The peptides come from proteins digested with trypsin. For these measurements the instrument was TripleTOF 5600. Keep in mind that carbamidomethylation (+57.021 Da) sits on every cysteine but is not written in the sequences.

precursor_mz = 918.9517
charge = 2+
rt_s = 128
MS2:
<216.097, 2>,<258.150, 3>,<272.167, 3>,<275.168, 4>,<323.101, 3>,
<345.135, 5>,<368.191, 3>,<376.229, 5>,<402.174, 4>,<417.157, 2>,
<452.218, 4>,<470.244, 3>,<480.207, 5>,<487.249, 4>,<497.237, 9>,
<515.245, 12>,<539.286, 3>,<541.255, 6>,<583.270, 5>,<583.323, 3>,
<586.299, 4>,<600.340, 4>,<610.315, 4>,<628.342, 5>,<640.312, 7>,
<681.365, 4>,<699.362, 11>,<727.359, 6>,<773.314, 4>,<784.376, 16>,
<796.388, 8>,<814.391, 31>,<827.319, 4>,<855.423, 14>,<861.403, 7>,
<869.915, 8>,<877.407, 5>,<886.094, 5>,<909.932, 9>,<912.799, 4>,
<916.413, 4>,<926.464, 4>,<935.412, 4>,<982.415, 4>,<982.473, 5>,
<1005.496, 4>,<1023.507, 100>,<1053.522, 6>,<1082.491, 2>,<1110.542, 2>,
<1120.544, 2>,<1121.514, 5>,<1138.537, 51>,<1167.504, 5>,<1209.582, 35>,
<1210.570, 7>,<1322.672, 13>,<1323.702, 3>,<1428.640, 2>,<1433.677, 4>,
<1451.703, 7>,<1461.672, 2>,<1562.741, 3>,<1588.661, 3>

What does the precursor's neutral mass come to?
1835.889 Da. Working: subtract the proton mass 1.00728 from the m/z, then multiply by 2.

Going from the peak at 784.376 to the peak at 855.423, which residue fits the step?
Between the peaks lies a gap of 71.047, matching alanine (A), for which the residue mass is 71.037.

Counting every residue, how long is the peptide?
18 residues long.

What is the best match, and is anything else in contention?
LGSQELADPAAGSTYTQK
Probability: 0.99
Lower-ranked matches: none

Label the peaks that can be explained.
216.10 → internal-SQ
258.15 → b3
275.17 → y2
368.19 → b4-H2O
487.25 → a5
497.24 → b5-H2O
515.25 → b5
539.29 → y4
610.32 → b6-H2O
628.34 → b6
681.37 → b7-H2O
699.36 → b7
727.36 → y6
784.38 → y7
796.39 → b8-H2O
814.39 → b8
855.42 → y8
909.93 → prec-H2O++
926.46 → y9
982.47 → b10
1005.50 → y10-H2O
1023.51 → y10
1053.52 → b11
1110.54 → b12
1120.54 → y11-H2O
1121.51 → y11-NH3
1138.54 → y11
1209.58 → y12
1322.67 → y13
1433.68 → y14-H2O
1451.70 → y14
1461.67 → b15
1562.74 → b16

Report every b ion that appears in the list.
b3, b5, b6, b7, b8, b10, b11, b12, b15 and b16.

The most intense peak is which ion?
The ion observed at m/z 1023.507 is y10. It represents the last 10 residues (PAAGSTYTQK), charge 1+.